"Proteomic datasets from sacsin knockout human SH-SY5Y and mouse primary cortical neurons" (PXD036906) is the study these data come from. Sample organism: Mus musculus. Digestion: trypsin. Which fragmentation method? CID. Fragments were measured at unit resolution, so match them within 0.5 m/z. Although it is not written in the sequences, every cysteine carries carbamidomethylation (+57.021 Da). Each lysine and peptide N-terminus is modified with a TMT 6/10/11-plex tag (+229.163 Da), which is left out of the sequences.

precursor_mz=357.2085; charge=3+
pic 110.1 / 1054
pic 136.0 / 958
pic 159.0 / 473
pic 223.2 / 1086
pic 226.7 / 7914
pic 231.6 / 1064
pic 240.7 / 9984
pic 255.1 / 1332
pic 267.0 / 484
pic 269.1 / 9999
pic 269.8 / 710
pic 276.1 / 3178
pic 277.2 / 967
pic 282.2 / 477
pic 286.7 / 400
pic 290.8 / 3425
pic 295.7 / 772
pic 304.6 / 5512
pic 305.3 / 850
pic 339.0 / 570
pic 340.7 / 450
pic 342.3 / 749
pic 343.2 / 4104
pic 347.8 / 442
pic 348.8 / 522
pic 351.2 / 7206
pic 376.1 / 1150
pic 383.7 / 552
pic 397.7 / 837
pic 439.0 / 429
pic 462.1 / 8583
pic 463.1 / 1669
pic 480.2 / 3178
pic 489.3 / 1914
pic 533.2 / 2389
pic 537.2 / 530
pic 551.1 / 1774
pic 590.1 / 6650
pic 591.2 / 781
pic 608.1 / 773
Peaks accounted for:
ion	m/z
y2	276.1
y3	462.1
y4	533.2
y4++	267.0
y5	590.1
b1	343.2
b2	480.2
b2++	240.7
b3	537.2
b3++	269.1
b4++	304.6
b5++	397.7
y5-H2O++	286.7
y3++ or b2-H2O++	231.6
prec-H2O+++	351.2
imm H	110.1
imm W	159.0
y3 M+1	463.1
y5 M+1	591.2
Proposed peptides:
- LHGAWTR (prob. 0.98)
Formula: C46[13C]4H77N14[15N]O11
Calculated mass: 1068.6032 Da
Precursor error: +0.5 ppm
Share of listed intensity explained: 71%
Backbone bonds with an ion: 5 of 6
Protein match: Calpain-5 (Capn5, O08688)
Residues: 359-365